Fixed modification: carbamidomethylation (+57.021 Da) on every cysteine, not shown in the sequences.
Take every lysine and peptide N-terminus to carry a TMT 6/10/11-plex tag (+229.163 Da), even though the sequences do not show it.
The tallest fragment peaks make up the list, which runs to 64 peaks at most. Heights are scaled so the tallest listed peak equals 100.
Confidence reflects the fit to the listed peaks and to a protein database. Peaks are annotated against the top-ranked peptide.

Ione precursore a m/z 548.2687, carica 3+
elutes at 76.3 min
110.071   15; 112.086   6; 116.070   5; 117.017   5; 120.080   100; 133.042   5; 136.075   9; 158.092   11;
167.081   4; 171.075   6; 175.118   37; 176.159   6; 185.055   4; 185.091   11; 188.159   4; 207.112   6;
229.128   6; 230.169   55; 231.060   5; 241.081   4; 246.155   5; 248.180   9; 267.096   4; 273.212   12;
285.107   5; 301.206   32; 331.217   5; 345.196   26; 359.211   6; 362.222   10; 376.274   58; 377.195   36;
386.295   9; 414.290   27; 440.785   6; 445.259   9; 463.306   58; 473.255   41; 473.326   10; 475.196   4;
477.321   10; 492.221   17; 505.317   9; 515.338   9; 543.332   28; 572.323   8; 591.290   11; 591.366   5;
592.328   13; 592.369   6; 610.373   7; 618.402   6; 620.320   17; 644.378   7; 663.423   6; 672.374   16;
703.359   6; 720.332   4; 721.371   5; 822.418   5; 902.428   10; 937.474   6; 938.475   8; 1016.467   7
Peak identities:
175.118 → y1 +R
246.155 → y2 +A
377.195 → y3 +M
492.221 → y4 +N(deam)
591.290 → y5 +V
720.332 → y6 +E
345.196 → b1 +D
473.255 → b2 +Q
620.320 → b3 +F
721.371 → b4 +T
822.418 → b5 +T
158.092 → y1-NH3
229.128 → y2-NH3
475.196 → y4-NH3
703.359 → b4-H2O
445.259 → a2
592.328 → a3
112.086 → Imm-R-NH3
120.080 → Imm-F
230.169 → cleaved tag
Sequences that fit:
1) DQFTTTEVN(deam)MAR (99%)
Modifications: deamidation on N9 | Formula: C66[13C]4H112N17[15N]O25S | Calculated monoisotopic mass: 1641.7871 Da | Error: -1.7 ppm | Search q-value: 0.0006 | From protein: Prefoldin subunit 3 (VBP1, P61758) | Organism: Homo sapiens | Precursor neutral mass: 1641.784 Da | Residues the ladder does not order: none

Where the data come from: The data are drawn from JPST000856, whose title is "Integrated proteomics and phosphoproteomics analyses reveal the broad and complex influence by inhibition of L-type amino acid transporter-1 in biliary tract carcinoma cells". The sample analysed here came from Homo sapiens. Experimental condition: strain: KKU-100; material: biliary tract cancer cells; extract: whole proteome. Digestion of the proteins employed trypsin. Measurements were performed with Q Exactive as the instrument.